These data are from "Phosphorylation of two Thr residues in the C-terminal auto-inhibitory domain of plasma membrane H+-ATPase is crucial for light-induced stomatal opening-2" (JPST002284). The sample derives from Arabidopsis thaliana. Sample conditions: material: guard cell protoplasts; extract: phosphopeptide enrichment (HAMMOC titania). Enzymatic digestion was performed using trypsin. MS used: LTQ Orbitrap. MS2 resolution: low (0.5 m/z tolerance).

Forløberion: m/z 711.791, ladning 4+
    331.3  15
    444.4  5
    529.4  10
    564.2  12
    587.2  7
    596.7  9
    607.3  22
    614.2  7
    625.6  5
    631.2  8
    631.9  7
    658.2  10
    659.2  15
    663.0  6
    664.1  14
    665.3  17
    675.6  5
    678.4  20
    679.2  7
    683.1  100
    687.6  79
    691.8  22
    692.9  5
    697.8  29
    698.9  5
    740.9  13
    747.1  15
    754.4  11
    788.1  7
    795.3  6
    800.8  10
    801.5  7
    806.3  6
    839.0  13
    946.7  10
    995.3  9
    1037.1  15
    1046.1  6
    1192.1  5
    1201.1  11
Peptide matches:
1. RGGDVES[Phospho]GKS[Phospho]EHADSDSDTFYIPSK (30%)
2. RGGDVES[Phospho]GKSEHADS[Phospho]DSDTFYIPSK (20%)
3. RGGDVESGKS[Phospho]EHADS[Phospho]DSDTFYIPSK (20%)
4. RGGDVES[Phospho]GKSEHADSDS[Phospho]DTFYIPSK (5%)
Positional isomers that this scan does not fully resolve.
Fragment matches for the leading candidate: y3 (331.3); y4 (444.4); y5 (607.3); y6 (754.4); b6 (614.2); b11++ (631.9); b16+++ (596.7); b18++ (995.3); b19++ (1046.1); b19+++ (697.8); b21++ (1201.1); b15-H3PO4++ (788.1); b18-H3PO4++ (946.7); b19-H2O++ (1037.1); b21-H2O++ (1192.1); b22-H3PO4+++ (806.3); y9++ or b14+++ (529.4); precursor-H3PO4++++ (687.6)